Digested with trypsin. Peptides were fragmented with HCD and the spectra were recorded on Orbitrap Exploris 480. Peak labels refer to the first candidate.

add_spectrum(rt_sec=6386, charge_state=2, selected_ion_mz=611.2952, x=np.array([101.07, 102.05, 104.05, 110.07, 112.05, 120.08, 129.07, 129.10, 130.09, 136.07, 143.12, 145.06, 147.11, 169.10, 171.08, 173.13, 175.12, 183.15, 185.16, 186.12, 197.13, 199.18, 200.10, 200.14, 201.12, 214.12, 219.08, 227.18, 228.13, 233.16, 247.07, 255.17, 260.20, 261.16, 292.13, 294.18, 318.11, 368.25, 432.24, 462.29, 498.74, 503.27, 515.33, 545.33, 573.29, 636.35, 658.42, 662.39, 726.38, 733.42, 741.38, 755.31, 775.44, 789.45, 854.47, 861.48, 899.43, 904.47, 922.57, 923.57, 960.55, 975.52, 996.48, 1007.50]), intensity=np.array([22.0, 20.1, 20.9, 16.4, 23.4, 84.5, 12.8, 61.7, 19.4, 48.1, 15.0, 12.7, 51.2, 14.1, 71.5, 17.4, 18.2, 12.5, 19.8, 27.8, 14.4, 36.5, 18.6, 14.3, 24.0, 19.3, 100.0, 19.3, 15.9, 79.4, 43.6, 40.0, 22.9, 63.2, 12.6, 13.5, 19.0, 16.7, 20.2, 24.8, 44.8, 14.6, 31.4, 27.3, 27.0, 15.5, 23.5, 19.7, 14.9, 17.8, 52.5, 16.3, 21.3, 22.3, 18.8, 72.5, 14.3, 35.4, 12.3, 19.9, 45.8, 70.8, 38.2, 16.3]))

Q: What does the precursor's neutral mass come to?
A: Mass (neutral) 1220.576 Da, computed as (m/z − 1.00728) × 2.

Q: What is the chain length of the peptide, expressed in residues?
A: It has 11 residues.

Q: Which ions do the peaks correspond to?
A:
147.11  y1
260.20  y2
432.24  y4
545.33  y5
658.42  y6
789.45  y7
904.47  y8
975.52  y9
247.07  b2
318.11  b3
129.10  y1-H2O
130.09  y1-NH3
219.08  a2
104.05  imm M

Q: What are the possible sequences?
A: DMADMLLGDIK
Match probability: 99%
Next best: none

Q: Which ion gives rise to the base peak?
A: m/z 219.08 = a2; the first 2 residues (DM), charge 1+, minus CO.

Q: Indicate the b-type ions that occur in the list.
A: b2 and b3.